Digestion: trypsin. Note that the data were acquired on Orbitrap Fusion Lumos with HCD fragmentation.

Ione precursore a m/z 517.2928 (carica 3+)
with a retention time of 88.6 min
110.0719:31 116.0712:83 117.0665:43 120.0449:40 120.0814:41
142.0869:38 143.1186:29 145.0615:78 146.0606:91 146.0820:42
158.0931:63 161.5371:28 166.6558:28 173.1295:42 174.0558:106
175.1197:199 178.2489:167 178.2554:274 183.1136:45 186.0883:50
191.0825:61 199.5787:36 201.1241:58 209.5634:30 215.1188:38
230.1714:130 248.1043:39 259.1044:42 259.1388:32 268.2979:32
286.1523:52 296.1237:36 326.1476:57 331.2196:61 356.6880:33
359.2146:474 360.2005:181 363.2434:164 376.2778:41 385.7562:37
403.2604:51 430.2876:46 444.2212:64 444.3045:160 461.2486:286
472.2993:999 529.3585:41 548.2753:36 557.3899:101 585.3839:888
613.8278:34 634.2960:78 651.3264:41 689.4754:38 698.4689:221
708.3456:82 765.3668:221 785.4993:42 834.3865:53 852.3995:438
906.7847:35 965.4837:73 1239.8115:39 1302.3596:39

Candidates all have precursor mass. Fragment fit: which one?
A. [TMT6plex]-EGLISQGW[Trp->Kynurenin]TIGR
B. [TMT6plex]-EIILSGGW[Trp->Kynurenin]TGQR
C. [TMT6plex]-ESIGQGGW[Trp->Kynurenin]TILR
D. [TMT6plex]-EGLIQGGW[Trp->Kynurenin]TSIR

B = [TMT6plex]-EIILSGGW[Trp->Kynurenin]TGQR.

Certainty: probable
Peak labels: 117.0665 internal SG-CO | 145.0615 internal SG | 158.0931 y1-NH3 | 173.1295 internal LS-CO | 175.1197 y1 | 183.1136 internal LS-H2O | 186.0883 internal GQ | 201.1241 internal LS | 230.1714 tag ion | 248.1043 internal GW[Trp->Kynurenin] | 286.1523 y2-NH3 | 331.2196 a1 | 359.2146 b1 | 360.2005 y3 | 444.2212 y4-NH3 | 444.3045 a2 | 461.2486 y4 | 472.2993 b2 | 557.3899 a3 | 585.3839 b3 | 634.2960 y5-NH3 | 651.3264 y5 | 698.4689 b4 | 708.3456 y6 | 765.3668 y7 | 785.4993 b5 | 834.3865 y8-H2O | 852.3995 y8 | 965.4837 y9